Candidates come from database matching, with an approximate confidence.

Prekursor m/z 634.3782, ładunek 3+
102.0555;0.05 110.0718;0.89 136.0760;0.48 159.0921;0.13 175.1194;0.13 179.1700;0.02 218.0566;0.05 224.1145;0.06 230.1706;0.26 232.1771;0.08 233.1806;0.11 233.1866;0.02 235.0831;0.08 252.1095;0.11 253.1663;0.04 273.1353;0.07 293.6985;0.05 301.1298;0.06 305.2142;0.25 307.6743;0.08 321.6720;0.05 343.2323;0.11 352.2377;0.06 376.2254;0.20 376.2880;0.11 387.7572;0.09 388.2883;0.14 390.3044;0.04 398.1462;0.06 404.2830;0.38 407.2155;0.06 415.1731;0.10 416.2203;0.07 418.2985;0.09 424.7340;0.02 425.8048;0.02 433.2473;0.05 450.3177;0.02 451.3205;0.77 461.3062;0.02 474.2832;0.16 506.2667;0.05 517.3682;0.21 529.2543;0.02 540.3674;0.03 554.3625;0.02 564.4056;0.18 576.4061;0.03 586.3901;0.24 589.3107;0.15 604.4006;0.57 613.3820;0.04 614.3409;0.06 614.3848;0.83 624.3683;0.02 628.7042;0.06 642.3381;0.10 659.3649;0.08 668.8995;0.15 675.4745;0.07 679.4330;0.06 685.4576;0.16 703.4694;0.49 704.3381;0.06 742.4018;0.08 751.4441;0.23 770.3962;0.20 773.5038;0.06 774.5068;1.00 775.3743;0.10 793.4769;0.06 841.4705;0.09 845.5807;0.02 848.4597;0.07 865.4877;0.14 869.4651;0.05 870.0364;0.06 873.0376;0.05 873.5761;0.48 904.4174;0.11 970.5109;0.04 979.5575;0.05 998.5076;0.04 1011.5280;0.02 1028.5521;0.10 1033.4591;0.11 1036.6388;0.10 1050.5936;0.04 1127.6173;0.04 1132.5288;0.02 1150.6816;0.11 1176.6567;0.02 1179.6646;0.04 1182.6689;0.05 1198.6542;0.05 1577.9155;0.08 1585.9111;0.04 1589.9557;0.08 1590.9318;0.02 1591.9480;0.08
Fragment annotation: 110.0718 (imm. H), 136.0760 (imm. Y), 224.1145 (internal NH-CO), 252.1095 (internal NH), 273.1353 (internal HY-CO), 301.1298 (internal HY), 305.2142 (cleaved tag), 376.2254 (y3++), 376.2880 (a1), 404.2830 (b1), 415.1731 (internal YNH), 424.7340 (y4-NH3++), 433.2473 (y4++), 451.3205 (y1), 506.2667 (y5-NH3++), 517.3682 (b2), 576.4061 (a3), 586.3901 (b3-H2O), 604.4006 (b3), 614.3848 (y2), 628.7042 (precursor-NH3+++), 675.4745 (a4), 685.4576 (b4-H2O), 703.4694 (b4), 751.4441 (y3), 774.5068 (b5), 845.5807 (a6), 848.4597 (y4-NH3), 865.4877 (y4), 873.5761 (b6), 1011.5280 (y5-NH3), 1028.5521 (y5), 1036.6388 (b7), 1127.6173 (y6), 1150.6816 (b8), 1198.6542 (y7)
Best candidate: [TMTpro]-VLSVAVYNHYK[TMTpro]
Confidence in the match: 99%
PTMs: a TMTpro tag on the N-terminus and a TMTpro tag on K11
Elemental formula: C77[13C]14H143N17[15N]4O22
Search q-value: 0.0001
Taxon: Mus musculus
Measured neutral mass: 1900.113 Da
Residues whose order the peaks leave open: none
Further peaks fit a co-eluting peptide: [TMTpro]-LK[TMTpro]AWNDIK[TMTpro] [z=3] - 564.4056 (y2), 679.4330 (y3), 793.4769 (y4), 979.5575 (y5), 1050.5936 (y6)

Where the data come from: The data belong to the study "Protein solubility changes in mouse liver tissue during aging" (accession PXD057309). The analysed material came from Mus musculus. The study examines how protein solubility changes in mouse liver with age, profiling soluble and insoluble (insolubilome) protein fractions. Liver tissue fractions from mice of different ages were TMT 18-plex labelled, pooled and fractionated, so each run holds all conditions. Sample conditions: run type: fraction series; material: liver; fraction: 15. Enzyme: trypsin. The measurements used Orbitrap Exploris 480 as the mass spectrometer and HCD for fragmentation.